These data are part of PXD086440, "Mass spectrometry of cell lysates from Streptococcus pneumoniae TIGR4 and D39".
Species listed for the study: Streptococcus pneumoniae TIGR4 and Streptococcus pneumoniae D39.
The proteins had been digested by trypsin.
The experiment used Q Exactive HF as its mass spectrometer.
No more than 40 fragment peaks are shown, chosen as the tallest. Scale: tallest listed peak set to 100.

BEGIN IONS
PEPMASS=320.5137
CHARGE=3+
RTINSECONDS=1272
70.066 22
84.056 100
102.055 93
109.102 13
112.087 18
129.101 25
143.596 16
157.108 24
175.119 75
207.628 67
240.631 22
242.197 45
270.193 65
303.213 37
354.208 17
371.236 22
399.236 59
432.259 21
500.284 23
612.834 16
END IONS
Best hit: RIEEEKR [firm]
PTMs: none
Error: -0.3 ppm
Intensity explained: 67%
Bond coverage: 5 of 6
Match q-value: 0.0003
Source protein: DNA-directed RNA polymerase subunit omega (rpoZ, Q04J38)
Measured neutral mass: 958.519 Da
Stretches of unproven order: R1-I2
Marked peaks:
| m/z | ion |
|---|---|
| 102.055 | immonium E |
| 175.119 | y1 |
| 207.628 | y3-H2O++ |
| 270.193 | b2 |
| 399.236 | b3 |
| 242.197 | a2 |
| 303.213 | y2 |
| 157.108 | y1-H2O |
| 432.259 | y3 |
| 112.087 | immonium R-NH3 |
| 143.596 | y2-NH3++ |